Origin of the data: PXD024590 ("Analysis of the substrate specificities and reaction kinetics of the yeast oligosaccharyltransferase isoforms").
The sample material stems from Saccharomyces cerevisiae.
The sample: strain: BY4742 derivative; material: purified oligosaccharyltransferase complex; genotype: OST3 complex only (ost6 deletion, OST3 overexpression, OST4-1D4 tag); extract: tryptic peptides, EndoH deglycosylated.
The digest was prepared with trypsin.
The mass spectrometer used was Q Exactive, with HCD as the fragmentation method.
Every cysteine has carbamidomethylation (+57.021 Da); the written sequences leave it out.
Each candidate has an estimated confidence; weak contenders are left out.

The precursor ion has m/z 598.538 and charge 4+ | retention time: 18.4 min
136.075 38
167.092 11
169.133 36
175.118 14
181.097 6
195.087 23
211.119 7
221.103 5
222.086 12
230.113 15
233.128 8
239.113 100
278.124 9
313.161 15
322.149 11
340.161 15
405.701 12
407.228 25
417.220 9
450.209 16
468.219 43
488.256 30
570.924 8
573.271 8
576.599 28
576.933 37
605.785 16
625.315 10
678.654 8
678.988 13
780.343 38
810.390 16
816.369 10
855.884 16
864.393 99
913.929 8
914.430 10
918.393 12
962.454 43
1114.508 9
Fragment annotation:
175.12 y1
417.22 y3
488.26 y4
625.32 y5
313.16 y5++
810.39 y7
405.70 y7++
605.79 y10++
780.34 y13++
864.39 y15++
576.60 y15+++
913.93 y16++
962.45 y17++
573.27 y20++++
239.11 b2
340.16 b3
468.22 b4
855.88 y15-NH3++
221.10 b2-H2O
322.15 b3-H2O
450.21 b4-H2O
211.12 a2
230.11 internal TQ
576.93 y15+++ M+1
914.43 y16++ M+1
Suggested sequence: THTQPVPASFDREDGQHAQNR
Assignment confidence: 99%
Elemental formula: C99H151N35O35
Monoisotopic mass: 2390.1112 Da
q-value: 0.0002
Source protein: Polyamine transporter 4 (TPO4, Q12256)
Observed mass: 2390.123 Da
Order not fixed by the main ion series: P7-A8, S9-D11, R12-D14, G15-Q16, Q19-N20